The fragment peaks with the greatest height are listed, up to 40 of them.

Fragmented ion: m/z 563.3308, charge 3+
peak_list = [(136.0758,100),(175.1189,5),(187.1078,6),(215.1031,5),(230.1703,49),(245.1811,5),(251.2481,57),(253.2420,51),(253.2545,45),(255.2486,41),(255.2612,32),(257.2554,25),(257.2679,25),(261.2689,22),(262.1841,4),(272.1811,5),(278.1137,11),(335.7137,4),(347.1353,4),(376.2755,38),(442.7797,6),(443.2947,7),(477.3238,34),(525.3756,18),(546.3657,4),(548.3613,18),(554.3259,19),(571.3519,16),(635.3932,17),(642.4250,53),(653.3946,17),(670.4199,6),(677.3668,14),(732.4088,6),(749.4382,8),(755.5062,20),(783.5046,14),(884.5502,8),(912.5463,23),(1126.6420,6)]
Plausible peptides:
1) [TMT6plex]-RGQVLEVDGEK[TMT6plex] | 99%
Elemental formula: C67[13C]8H128N18[15N]2O23
Monoisotopic mass: 1686.9670 Da
Precursor error: +2.1 ppm
Explained intensity: 35%
Bond coverage: 8 of 10
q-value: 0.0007
Residues whose order the peaks leave open: R1-G2, G9-E10
Interpreted peaks:
230.1703: tag ion
335.7137: b(4)(2+)
376.2755: y(1)
443.2947: b(2)
554.3259: b(3)-17
571.3519: b(3)
642.4250: a(4)
653.3946: b(4)-17
670.4199: b(4)
677.3668: y(4)
755.5062: a(5)
783.5046: b(5)
884.5502: a(6)
912.5463: b(6)
1126.6420: b(8)

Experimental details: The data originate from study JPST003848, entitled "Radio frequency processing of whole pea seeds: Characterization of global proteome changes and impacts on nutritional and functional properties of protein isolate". Sample from Lathyrus oleraceus subsp. oleraceus. Recorded for this sample: material: seed protein isolate. Protein digestion was performed with trypsin. Instrument for these spectra: Q Exactive.